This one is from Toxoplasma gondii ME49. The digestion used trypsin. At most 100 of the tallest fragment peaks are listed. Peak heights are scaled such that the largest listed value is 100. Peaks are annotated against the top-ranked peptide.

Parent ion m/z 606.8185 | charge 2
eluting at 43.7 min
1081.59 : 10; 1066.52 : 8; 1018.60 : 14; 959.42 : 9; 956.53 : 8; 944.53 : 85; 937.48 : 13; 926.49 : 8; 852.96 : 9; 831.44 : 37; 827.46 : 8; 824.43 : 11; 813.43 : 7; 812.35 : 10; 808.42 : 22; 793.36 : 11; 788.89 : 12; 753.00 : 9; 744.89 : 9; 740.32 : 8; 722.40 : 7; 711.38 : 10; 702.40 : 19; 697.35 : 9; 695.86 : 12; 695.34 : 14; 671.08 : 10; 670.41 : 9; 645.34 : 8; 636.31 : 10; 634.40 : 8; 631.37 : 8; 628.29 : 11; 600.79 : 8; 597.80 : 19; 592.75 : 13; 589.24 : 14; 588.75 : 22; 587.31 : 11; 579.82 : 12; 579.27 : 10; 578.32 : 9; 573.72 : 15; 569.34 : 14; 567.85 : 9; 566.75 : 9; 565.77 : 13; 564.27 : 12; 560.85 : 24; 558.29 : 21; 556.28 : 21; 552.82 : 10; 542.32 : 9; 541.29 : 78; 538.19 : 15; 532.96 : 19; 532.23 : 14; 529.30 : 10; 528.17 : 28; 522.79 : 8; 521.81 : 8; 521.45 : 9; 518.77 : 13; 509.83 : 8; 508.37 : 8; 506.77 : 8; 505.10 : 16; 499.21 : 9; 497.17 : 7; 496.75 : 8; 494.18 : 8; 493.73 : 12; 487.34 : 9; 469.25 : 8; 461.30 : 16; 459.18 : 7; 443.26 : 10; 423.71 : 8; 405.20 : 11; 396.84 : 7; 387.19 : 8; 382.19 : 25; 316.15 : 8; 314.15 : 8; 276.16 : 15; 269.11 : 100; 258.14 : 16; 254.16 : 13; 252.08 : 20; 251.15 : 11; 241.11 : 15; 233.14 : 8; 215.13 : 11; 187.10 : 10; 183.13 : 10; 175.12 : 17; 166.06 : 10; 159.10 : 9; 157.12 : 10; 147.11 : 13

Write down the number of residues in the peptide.
Residue count: 10.

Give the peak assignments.
y1 (147.11); y2 (276.16); y3 (405.20); y5 (631.37); y6 (702.40); y7 (831.44); y8 (944.53); y9 (1081.59); y9^2 (541.29); b2 (269.11); b3 (382.19); b8 (937.48); b9 (1066.52); y2-H2O (258.14); y3-H2O (387.19); y7-H2O (813.43); a2 (241.11)

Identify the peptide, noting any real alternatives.
MHLEALLEEK
Est. probability: 0.99
Alternatives: -

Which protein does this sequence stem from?
DnaK family protein (TGME49_226830, S8F106), residues 391 to 400.

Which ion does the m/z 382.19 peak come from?
m/z: 382.19 | Ion: b3 | Description: the first 3 residues (MHL), charge 1+

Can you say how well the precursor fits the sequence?
Error in ppm: +0.4 (calculated m/z 606.8183).

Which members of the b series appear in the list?
b2, b3, b8 and b9.